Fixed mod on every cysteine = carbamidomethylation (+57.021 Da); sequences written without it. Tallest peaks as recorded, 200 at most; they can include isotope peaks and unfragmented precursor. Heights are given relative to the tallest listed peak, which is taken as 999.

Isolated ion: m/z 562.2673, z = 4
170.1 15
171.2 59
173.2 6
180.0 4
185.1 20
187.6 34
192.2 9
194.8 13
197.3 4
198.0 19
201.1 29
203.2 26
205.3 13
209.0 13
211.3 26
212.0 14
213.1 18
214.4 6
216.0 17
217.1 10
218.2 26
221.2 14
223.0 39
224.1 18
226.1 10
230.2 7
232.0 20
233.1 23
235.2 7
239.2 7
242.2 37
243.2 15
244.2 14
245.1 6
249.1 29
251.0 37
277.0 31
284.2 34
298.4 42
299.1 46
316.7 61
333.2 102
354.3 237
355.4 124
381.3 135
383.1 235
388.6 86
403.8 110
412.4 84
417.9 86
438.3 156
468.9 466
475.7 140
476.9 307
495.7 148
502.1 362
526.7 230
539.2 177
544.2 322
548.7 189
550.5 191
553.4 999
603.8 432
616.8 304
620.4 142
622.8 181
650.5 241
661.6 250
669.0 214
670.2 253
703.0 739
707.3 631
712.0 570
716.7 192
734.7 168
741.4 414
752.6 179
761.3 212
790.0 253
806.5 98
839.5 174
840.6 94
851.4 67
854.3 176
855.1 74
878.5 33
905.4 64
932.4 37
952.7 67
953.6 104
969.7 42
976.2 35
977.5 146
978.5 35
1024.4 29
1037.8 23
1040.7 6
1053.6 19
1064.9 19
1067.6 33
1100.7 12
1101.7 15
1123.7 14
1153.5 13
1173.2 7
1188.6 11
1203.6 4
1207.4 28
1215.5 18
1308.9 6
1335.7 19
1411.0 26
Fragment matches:
284.2	y2 +VR[+10.0083]
381.3	y3 +P
438.3	y4 +G
539.2	y5 +T
553.4	b4
277.0	b4^2+
977.5	b7 +YNF
712.0	b11^2+
761.3	b12^2+ +V
790.0	b13^2+ +G
854.3	b14^2+ +E
603.8	b15^3+ +T
622.8	b16^3+ +G
707.3	y7-H2O
806.5	y8-H2O
703.0	b11-H2O^2+
752.6	b12-H2O^2+
251.0	a2
978.5	b7 M+1
Peptide matches:
* FMHHYNFPNFSVGETGPVR[+10.0083] | secure
PTMs: a heavy SILAC label on R19 | Chemical formula: C97[13C]6H142N24[15N]4O27S | Precursor mass error: -0.1 ppm | Share of listed intensity explained: 41% | Cleavages seen: 9 of 18 | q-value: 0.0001 | Protein: Polyribonucleotide nucleotidyltransferase (pnp, A6QGH3) | Location: 380-398 | Neutral mass: 2245.040 Da | Residues whose order the peaks leave open: F1-H4, Y5-F7, P8-S11, V18-R19

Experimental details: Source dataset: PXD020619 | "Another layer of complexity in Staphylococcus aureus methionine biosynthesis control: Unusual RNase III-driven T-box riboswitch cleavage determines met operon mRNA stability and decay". Sample species: Staphylococcus aureus subsp. aureus str. Newman. Recorded for this sample: strain: Newman; material: cells; medium: chemically defined medium without methionine; treatment: methionine addition after methionine deprivation; dose: 10 mM methionine. enzyme=trypsin. Fragment tolerance: 0.5 m/z.